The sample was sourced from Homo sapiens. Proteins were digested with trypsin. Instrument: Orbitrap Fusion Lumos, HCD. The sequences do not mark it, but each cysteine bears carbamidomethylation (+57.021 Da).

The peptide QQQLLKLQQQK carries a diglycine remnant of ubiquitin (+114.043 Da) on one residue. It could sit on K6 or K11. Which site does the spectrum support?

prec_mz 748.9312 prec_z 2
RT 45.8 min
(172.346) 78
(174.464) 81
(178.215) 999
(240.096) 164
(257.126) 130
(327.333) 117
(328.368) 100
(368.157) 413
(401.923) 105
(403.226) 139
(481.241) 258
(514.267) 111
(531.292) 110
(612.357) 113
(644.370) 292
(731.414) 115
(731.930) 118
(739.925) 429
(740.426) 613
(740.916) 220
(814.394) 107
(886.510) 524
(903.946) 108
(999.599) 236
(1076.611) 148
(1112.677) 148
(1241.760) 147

The signal assigned to y3 at 403.226, y4 at 531.292 and y5 at 644.370 is compatible with K6 and not with K11. The modified site is K6, giving QQQLLK(+114.04)LQQQK.

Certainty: 99%
Fragment matches: 240.096 is b2-NH3; 257.126 is b2; 368.157 is b3-NH3; 403.226 is y3; 481.241 is b4-NH3; 514.267 is y4-NH3; 531.292 is y4; 612.357 is y9-NH3++; 644.370 is y5; 739.925 is p-H2O++; 740.426 is p-NH3++; 886.510 is y6; 999.599 is y7; 1076.611 is b8-H2O; 1112.677 is y8